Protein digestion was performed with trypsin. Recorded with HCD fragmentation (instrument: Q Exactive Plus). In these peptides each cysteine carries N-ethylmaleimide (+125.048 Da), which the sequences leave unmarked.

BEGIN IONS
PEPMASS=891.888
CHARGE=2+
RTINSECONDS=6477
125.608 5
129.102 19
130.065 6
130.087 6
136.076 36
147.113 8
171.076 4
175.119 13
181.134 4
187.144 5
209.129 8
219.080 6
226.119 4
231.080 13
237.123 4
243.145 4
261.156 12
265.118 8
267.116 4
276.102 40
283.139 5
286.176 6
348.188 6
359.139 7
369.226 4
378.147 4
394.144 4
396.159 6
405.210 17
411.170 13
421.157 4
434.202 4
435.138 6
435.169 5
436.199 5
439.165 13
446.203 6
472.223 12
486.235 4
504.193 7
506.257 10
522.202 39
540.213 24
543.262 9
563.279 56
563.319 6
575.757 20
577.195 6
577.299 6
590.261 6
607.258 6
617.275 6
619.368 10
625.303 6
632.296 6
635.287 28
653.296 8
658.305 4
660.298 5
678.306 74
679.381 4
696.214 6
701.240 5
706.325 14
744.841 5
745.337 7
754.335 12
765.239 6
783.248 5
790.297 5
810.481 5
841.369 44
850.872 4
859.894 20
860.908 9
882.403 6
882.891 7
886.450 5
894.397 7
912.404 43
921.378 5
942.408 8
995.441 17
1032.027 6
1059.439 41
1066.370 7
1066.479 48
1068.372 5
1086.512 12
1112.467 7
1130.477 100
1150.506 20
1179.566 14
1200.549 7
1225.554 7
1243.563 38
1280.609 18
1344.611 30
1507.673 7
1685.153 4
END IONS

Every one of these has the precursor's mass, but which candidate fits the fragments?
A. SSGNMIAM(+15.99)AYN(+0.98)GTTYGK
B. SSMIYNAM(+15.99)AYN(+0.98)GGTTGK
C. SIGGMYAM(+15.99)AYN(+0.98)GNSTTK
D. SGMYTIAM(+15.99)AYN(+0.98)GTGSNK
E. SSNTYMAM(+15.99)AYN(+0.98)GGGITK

The peptide is SGMYTIAM(+15.99)AYN(+0.98)GTGSNK (D).

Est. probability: 0.99
Marked peaks: y_1-H2O+ (129.102), y_1-NH3+ (130.087), immonium Y (136.076), y_1+ (147.113), int. AM(+15.99) (219.080), int. YT-CO (237.123), y_2-H2O+ (243.145), y_2+ (261.156), int. YT (265.118), b_3+ (276.102), int. TIA (286.176), y_3+ (348.188), int. MYT-H2O (378.147), int. MYT (396.159), y_4+ (405.210), a_4+ (411.170), b_4-H2O+ (421.157), b_4+ (439.165), y_5+ (506.257), b_5-H2O+ (522.202), b_5+ (540.213), y_6+ (563.279), a_6+ (625.303), b_6-H2O+ (635.287), b_6+ (653.296), y_7-H2O+ (660.298), y_7+ (678.306), b_7-H2O+ (706.325), y_14-H2O++ (745.337), y_14++ (754.335), y_8+ (841.369), precursor-CH4SO++ (859.894), y_9-H2O+ (894.397), y_9+ (912.404), b_9+ (942.408), y_10-CH4SO+ (995.441), y_10+ (1059.439), y_11-CH4SO+ (1066.479), y_11-H2O+ (1112.467), y_11+ (1130.477), y_12-CH4SO+ (1179.566), y_12-H2O+ (1225.554), y_12+ (1243.563), y_13-CH4SO+ (1280.609), y_13+ (1344.611), y_14+ (1507.673)